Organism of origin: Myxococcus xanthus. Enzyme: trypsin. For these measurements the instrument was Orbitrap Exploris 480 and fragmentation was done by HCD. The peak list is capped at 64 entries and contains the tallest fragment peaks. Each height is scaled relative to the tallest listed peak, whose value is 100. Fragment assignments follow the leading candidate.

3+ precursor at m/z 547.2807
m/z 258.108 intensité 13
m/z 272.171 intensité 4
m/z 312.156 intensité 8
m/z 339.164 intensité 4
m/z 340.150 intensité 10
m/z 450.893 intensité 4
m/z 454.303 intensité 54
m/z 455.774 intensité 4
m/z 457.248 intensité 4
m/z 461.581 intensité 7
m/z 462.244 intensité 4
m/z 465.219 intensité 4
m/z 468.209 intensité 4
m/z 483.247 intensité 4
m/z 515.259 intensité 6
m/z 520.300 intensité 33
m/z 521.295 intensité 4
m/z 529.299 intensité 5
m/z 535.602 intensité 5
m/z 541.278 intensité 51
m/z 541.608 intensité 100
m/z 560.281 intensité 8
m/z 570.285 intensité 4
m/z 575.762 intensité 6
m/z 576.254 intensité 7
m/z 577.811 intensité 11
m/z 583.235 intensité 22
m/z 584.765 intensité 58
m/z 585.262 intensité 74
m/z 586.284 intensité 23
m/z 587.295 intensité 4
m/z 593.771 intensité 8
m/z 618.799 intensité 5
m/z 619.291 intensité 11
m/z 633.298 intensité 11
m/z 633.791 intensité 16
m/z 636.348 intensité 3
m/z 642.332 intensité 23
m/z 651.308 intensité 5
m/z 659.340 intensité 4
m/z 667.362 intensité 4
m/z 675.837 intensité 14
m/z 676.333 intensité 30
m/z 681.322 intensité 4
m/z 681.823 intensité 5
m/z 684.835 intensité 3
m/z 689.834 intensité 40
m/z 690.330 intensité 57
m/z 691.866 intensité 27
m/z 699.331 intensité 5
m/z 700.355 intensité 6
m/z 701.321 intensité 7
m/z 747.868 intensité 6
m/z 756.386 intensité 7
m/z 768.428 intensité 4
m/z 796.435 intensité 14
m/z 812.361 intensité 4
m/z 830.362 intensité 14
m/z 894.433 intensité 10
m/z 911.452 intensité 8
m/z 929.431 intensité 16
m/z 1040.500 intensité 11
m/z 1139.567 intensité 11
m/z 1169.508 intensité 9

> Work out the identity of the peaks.
454.303 = y4, 455.774 = y8^2, 520.300 = y9^2 +E, 577.811 = y10^2 +D, 642.332 = y11^2 +E, 691.866 = y12^2 +V, 461.581 = y12^3, 756.386 = y13^2 +E, 258.108 = b2 +QE, 593.771 = b10^2, 747.868 = y13-17^2, 339.164 = b3-18, 340.150 = b3-17, 468.209 = b4-18, 583.235 = b5-18, 1169.508 = b10-17, 584.765 = b10-18^2, 585.262 = b10-17^2, 633.298 = b11-18^2, 689.834 = b12-18^2, 690.330 = b12-17^2, 541.278 = precursor-18^3, 541.608 = precursor-17^3, 457.248 = internal RKGD

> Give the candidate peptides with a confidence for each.
QEVEDERKGDPIPK (confident, 99%)